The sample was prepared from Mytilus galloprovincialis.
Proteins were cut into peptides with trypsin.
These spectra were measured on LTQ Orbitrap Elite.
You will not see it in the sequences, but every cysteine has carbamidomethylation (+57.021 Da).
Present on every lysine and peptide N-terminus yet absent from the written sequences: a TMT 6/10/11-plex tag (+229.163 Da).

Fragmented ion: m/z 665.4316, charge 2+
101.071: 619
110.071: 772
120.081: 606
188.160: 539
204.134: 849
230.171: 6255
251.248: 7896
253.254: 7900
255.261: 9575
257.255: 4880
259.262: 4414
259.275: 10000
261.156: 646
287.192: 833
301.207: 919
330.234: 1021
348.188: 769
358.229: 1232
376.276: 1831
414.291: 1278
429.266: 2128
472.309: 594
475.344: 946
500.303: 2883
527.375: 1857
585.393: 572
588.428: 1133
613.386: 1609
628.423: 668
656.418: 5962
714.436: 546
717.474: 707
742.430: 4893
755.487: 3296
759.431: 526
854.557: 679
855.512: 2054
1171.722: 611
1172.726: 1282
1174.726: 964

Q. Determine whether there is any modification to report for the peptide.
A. No.

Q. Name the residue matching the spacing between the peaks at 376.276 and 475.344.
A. The observed gap, 99.068, agrees with the residue mass of valine (V), 99.068.

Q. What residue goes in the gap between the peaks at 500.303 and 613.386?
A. Taking the difference yields 113.083, in agreement with leucine or isoleucine (L/I), residue mass 113.084.

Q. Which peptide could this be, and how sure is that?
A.
* GAAALELVK (near certain, 99%)

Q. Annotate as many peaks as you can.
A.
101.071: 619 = n/a
110.071: 772 = n/a
120.081: 606 = n/a
188.160: 539 = n/a
204.134: 849 = n/a
230.171: 6255 = intact tag
251.248: 7896 = n/a
253.254: 7900 = n/a
255.261: 9575 = n/a
257.255: 4880 = n/a
259.262: 4414 = n/a
259.275: 10000 = n/a
261.156: 646 = n/a
287.192: 833 = b1
301.207: 919 = n/a
330.234: 1021 = a2
348.188: 769 = n/a
358.229: 1232 = b2
376.276: 1831 = y1
414.291: 1278 = n/a
429.266: 2128 = b3
472.309: 594 = a4
475.344: 946 = y2
500.303: 2883 = b4
527.375: 1857 = n/a
585.393: 572 = a5
588.428: 1133 = y3
613.386: 1609 = b5
628.423: 668 = n/a
656.418: 5962 = parent-H2O(2+)
714.436: 546 = a6
717.474: 707 = y4
742.430: 4893 = b6
755.487: 3296 = n/a
759.431: 526 = n/a
854.557: 679 = n/a
855.512: 2054 = b7
1171.722: 611 = n/a
1172.726: 1282 = n/a
1174.726: 964 = n/a

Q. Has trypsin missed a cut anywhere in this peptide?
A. Zero missed sites.

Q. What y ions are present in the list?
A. y1, y2, y3 and y4.

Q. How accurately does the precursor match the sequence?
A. m/z (calc) = 665.4289; error = +4.0 ppm.

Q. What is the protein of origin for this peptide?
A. COP9 signalosome complex subunit 7 (MGAL_10B084491, A0A8B6D2R9), residues 22 to 30.